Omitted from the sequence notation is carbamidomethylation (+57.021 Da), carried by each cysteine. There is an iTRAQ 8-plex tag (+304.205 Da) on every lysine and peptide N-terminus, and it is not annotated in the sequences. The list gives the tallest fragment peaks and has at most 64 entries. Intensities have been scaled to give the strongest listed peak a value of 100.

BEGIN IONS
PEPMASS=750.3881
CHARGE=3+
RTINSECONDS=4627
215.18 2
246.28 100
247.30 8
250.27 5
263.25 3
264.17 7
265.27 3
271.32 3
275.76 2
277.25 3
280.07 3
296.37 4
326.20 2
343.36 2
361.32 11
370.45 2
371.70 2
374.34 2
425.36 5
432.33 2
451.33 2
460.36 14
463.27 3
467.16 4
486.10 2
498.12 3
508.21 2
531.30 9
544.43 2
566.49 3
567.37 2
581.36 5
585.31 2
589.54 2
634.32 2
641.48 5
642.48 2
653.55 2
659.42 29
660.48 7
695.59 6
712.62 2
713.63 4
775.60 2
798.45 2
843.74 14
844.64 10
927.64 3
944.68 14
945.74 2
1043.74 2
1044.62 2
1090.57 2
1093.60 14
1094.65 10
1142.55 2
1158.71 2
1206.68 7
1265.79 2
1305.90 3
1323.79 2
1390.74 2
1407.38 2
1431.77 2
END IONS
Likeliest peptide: NEEDATELVTLAQAVN[Deamidated]AR (good, 95%)
Modified residues: deamidation on N16
Cleavages seen: 9 of 17
Residues the ladder does not order: N1-E7, L11-A12, A17-R18
Annotation: y2 (246.28), y3-H2O (343.36), y3 (361.32), y4 (460.36), y5 (531.30), y6-H2O (641.48), y6-H2O isotope (642.48), y6 (659.42), y8 (843.74), y9-NH3 (927.64), y9 (944.68), y9 isotope (945.74), y10 (1043.74), b7 (1093.60), b7 isotope (1094.65), b8 (1206.68), b9 (1305.90)

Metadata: The sample is from Rattus rattus. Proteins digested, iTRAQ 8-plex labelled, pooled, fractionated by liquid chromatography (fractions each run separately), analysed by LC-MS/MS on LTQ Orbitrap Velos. Experimental condition: material: INS-1E insulinoma cells; strain: INS-1E. Digestion protease: trypsin. The fragmentation method was CID, and the measurements were made on LTQ Orbitrap Velos. MS2 resolution: low (0.5 m/z tolerance).